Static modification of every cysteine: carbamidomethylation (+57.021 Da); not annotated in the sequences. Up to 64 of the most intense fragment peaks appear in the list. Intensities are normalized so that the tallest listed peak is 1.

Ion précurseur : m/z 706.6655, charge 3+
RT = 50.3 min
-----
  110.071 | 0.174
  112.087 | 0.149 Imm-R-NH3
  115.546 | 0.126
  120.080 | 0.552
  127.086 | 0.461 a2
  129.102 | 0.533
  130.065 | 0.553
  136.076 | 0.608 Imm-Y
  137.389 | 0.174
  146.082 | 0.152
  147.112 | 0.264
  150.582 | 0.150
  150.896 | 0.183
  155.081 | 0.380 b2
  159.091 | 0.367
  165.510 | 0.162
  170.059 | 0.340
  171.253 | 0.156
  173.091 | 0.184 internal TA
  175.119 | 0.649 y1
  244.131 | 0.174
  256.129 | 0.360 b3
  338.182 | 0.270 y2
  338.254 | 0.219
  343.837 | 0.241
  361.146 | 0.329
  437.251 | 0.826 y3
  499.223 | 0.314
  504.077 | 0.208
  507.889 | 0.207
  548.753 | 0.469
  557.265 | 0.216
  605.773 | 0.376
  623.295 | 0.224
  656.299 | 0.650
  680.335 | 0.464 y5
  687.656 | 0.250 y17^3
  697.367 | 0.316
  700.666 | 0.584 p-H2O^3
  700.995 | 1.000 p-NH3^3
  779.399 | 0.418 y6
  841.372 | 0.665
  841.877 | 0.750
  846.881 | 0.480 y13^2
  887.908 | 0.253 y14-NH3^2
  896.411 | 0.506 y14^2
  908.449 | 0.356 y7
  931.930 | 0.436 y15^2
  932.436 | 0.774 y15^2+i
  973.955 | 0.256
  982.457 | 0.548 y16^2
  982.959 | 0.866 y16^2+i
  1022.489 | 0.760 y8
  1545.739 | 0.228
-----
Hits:
#1 GPTAVQEYIVNEVQDVYR plus a calcium ion in place of two protons (+37.947 Da), site not determined	90%
Taxon: Prevotella intermedia
Observed mass: 2116.975 Da

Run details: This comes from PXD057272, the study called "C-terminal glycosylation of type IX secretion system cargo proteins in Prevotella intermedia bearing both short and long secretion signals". The origin of the sample is Prevotella intermedia ATCC 25611 = DSM 20706. Sample details: strain: ATCC 25611; medium: brain-heart infusion and tryptic soy broth with hemin, vitamin K and cysteine; time: 24 h growth. Proteins were cut into peptides with trypsin. Measured on Orbitrap Fusion Lumos.